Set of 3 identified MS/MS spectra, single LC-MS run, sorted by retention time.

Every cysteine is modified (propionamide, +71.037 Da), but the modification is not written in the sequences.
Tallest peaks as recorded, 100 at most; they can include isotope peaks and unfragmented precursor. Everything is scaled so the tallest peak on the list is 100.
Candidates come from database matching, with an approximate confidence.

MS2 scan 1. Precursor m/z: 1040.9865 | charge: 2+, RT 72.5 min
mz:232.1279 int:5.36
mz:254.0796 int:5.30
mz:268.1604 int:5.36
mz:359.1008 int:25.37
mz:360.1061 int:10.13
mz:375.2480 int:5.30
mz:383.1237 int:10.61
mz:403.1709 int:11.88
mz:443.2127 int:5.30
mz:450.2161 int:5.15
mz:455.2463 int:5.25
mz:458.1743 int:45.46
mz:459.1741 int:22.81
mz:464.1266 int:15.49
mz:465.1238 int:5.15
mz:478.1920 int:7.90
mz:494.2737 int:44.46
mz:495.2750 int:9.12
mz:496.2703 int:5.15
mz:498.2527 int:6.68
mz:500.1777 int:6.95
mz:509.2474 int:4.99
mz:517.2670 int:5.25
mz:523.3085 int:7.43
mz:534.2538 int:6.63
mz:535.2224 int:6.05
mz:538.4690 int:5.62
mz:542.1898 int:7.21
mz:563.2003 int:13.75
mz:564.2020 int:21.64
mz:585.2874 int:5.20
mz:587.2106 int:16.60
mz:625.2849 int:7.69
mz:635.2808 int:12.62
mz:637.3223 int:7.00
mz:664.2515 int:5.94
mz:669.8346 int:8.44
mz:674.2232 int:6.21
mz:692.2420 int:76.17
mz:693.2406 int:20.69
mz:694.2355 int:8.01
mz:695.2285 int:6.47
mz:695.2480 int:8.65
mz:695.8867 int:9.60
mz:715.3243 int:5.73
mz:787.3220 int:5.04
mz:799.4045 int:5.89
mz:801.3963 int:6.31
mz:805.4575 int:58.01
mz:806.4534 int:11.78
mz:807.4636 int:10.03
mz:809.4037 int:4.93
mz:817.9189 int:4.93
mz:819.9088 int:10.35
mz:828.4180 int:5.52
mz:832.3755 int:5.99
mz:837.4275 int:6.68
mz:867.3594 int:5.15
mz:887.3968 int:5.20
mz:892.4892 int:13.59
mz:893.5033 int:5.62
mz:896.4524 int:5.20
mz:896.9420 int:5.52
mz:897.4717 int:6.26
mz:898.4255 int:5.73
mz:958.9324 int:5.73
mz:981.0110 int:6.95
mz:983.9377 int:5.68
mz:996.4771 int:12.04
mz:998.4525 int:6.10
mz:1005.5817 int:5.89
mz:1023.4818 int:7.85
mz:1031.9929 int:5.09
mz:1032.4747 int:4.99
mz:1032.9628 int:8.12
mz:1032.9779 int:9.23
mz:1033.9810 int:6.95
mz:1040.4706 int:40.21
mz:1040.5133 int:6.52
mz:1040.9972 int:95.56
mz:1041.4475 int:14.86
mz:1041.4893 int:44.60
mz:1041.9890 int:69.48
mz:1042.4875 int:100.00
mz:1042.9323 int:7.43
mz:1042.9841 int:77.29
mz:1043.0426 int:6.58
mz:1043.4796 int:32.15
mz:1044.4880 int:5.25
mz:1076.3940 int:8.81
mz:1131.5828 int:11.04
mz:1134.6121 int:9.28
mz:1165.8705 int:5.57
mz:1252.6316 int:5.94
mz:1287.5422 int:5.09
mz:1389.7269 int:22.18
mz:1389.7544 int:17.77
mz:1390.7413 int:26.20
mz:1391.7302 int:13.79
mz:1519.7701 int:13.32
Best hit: DCCVEPGTELSPTLPHQL (0.99)
From protein: Calcium/calmodulin-dependent protein kinase type 1 (CAMK1, Q14012)
Species: Homo sapiens
Peak assignments: 464.1266 [b3], 494.2737 [y4], 495.2750 [y4 iso1], 498.2527 [internal-PGTEL], 563.2003 [b4], 585.2874 [internal-PGTELS], 674.2232 [b5-H2O], 692.2420 [b5], 693.2406 [b5 iso1], 805.4575 [y7], 892.4892 [y8], 896.4524 [y16 2+], 1005.5817 [y9], 1032.4747 [parent-NH3 2+], 1032.9779 [parent-NH3 2+ iso1], 1076.3940 [b9], 1134.6121 [y10], 1389.7269 [y13], 1390.7413 [y13 iso1]

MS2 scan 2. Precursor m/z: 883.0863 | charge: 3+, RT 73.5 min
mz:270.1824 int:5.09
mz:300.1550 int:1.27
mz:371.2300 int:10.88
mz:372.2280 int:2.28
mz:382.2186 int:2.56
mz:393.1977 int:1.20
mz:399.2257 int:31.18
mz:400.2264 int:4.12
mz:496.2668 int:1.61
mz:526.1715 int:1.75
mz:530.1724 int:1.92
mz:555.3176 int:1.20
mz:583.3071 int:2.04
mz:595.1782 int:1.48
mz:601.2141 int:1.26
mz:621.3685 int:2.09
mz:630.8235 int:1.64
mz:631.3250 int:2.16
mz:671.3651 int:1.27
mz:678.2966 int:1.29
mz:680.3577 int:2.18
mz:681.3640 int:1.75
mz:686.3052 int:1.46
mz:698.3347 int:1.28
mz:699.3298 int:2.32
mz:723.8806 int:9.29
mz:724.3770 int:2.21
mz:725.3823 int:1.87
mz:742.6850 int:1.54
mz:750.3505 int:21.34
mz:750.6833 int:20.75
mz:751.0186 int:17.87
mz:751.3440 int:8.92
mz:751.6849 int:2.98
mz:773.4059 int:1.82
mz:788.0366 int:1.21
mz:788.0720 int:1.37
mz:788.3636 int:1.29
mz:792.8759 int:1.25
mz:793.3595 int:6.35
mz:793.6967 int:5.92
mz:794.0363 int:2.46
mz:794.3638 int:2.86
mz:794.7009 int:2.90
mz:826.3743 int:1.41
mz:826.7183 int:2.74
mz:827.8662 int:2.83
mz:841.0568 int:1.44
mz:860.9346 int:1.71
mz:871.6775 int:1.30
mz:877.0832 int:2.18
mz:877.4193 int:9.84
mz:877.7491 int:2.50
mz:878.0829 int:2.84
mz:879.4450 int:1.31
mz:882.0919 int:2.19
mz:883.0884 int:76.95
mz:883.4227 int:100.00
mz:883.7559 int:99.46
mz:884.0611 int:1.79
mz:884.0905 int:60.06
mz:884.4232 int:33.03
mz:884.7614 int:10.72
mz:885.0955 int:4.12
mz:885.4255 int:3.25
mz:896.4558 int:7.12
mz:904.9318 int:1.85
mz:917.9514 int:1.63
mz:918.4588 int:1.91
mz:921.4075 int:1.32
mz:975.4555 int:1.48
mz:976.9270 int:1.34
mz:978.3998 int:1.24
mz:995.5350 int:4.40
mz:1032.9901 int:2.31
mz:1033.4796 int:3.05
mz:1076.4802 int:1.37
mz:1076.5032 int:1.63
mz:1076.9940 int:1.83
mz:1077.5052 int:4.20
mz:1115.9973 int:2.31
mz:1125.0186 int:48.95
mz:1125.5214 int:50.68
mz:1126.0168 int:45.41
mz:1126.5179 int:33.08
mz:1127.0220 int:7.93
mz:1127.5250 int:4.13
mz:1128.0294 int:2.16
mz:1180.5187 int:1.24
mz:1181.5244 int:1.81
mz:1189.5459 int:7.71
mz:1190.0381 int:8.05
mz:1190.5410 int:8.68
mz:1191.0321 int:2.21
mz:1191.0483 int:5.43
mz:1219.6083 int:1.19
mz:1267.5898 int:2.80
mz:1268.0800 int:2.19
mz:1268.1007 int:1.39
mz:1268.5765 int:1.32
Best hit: LGVEPSDDDCVSVQHVCTIVSFR (0.99)
From protein: Hexokinase-1 (HK1, P19367)
Species: Homo sapiens
Peak assignments: 270.1824 [b3], 371.2300 [a4], 399.2257 [b4], 400.2264 [b4 iso1], 496.2668 [b5], 530.1724 [internal-PSDDD], 583.3071 [b6], 621.3685 [y5], 630.8235 [y10 2+], 631.3250 [y10 2+ iso1], 671.3651 [y11-H2O 2+], 680.3577 [y11 2+], 698.3347 [b7], 723.8806 [y12 2+], 724.3770 [y12 2+ iso1], 773.4059 [y13 2+], 793.3595 [y20 3+], 793.6967 [y20 3+ iso1], 794.0363 [y20 3+ iso2], 794.3638 [y20 3+ iso3], 877.0832 [parent-H2O 3+], 877.4193 [parent-NH3 3+], 877.7491 [parent-NH3 3+ iso1], 878.0829 [parent-NH3 3+ iso2], 879.4450 [y7-NH3], 883.0884 [parent 3+], 883.4227 [parent 3+ iso1], 883.7559 [parent 3+ iso2], 884.0905 [parent 3+ iso3], 896.4558 [y7], 917.9514 [y15 2+], 918.4588 [y15 2+ iso1], 975.4555 [y16 2+], 995.5350 [y8], 1032.9901 [y17 2+], 1076.5032 [y18 2+], 1115.9973 [y19-H2O 2+], 1125.0186 [y19 2+], 1125.5214 [y19 2+ iso1], 1126.0168 [y19 2+ iso2], 1126.5179 [y19 2+ iso3], 1180.5187 [y20-H2O 2+], 1189.5459 [y20 2+], 1190.0381 [y20 2+ iso1], 1190.5410 [y20 2+ iso2], 1191.0483 [y20 2+ iso3], 1267.5898 [y22 2+], 1268.1007 [y22 2+ iso1]

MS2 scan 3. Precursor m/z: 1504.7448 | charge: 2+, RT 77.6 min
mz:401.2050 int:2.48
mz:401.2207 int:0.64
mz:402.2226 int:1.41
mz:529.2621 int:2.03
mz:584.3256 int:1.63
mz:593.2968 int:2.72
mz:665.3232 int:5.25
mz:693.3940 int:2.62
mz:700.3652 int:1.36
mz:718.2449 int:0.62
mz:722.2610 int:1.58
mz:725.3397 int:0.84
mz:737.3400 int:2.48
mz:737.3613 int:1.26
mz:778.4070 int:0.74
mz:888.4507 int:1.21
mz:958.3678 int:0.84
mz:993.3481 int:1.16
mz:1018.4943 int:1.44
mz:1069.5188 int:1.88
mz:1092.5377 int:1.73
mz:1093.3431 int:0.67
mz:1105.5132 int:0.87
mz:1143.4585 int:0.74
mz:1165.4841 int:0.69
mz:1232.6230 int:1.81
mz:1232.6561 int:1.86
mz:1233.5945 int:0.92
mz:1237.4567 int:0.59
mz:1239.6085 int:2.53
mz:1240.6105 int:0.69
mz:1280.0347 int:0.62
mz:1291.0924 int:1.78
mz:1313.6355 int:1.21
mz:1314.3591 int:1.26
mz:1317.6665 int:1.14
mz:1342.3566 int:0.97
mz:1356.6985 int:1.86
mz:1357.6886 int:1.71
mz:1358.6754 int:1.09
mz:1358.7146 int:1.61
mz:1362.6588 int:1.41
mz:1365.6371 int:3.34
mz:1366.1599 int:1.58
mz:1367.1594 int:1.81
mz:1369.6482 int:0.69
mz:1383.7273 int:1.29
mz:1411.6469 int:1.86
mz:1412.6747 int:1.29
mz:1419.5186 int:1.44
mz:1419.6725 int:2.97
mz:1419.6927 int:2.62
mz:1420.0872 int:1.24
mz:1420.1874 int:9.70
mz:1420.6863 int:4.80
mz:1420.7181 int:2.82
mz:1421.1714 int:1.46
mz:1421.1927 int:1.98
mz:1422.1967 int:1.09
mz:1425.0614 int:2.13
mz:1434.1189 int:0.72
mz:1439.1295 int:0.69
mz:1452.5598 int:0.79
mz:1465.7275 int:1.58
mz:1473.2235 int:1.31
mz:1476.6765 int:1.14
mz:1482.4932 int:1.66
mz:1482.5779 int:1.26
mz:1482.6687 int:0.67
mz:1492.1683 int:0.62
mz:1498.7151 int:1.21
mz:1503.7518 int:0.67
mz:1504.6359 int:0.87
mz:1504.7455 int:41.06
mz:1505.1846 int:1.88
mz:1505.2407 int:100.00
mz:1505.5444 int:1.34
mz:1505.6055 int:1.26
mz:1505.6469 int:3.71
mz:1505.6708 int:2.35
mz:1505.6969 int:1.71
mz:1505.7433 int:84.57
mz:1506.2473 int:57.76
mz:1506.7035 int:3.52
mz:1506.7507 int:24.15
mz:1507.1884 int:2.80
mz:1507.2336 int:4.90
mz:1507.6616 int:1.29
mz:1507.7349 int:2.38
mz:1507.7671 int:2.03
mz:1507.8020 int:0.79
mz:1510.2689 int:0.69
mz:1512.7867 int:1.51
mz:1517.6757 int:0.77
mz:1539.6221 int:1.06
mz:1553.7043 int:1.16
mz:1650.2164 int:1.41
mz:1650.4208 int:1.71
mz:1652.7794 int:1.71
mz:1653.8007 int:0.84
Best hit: VAPPNADLEQGFQEGVPNASVIM[+15.9949]QVPER (0.90)
From protein: Mitochondrial fission factor (MFF, Q9GZY8)
Species: Homo sapiens
Peak assignments: 401.2207 [y3], 665.3232 [b7], 778.4070 [b8], 888.4507 [y7], 1018.4943 [b10-NH3], 1092.5377 [b11], 1239.6085 [b12], 1240.6105 [b12 iso1], 1313.6355 [y24-H2O 2+], 1356.6985 [y12], 1362.6588 [y25-NH3 2+], 1419.6927 [y26 2+], 1504.7455 [parent 2+], 1505.2407 [parent 2+ iso1], 1512.7867 [y14], 1553.7043 [b15], 1652.7794 [b16]

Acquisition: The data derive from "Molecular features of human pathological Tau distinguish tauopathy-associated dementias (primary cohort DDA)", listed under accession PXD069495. Organism(s): Homo sapiens. Conditions of this sample: material: cerebral cortex; clinical group: chronic traumatic encephalopathy; extract: sarkosyl-insoluble fraction. Protein cleavage by trypsin. MS used: timsTOF Pro.